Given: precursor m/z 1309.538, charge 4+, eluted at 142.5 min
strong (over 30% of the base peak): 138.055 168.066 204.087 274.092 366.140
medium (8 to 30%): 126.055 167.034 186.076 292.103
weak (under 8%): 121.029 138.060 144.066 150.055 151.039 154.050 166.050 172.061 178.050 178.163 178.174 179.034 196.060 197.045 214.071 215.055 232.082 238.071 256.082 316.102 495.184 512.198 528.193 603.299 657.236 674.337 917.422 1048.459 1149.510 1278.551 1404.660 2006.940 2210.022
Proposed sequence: AVISMLNETMNEAPEETK with an N-glycan of about 3227 Da, composition not settled, taking the precursor as the M+1 isotope peak, probability 90%
Ion assignments: 603.299 (y5), 674.337 (y6), 917.422 (y8), 1048.459 (y9), 1149.510 (y10), 1278.551 (y11), 1404.660 (b13), 138.055 (oxonium HexNAc fragment), 144.066 (oxonium HexNAc fragment), 168.066 (oxonium HexNAc-2H2O), 186.076 (oxonium HexNAc-H2O), 204.087 (oxonium HexNAc), 274.092 (oxonium NeuAc-H2O), 292.103 (oxonium NeuAc), 366.140 (oxonium HexHexNAc), 512.198 (oxonium HexHexNAcFuc), 528.193 (oxonium Hex2HexNAc), 657.236 (oxonium HexHexNAcNeuAc), 2006.940 (Y0), 2210.022 (Y1)

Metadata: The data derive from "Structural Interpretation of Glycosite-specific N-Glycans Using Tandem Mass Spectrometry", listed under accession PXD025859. Recorded for this sample: organism: Mus musculus; material: brain; treatment: untreated; extract: C18 desalting, MAX then HILIC glycopeptide enrichment. Protease: trypsin. MS2 spectra: HCD, acquired on Orbitrap Fusion Lumos.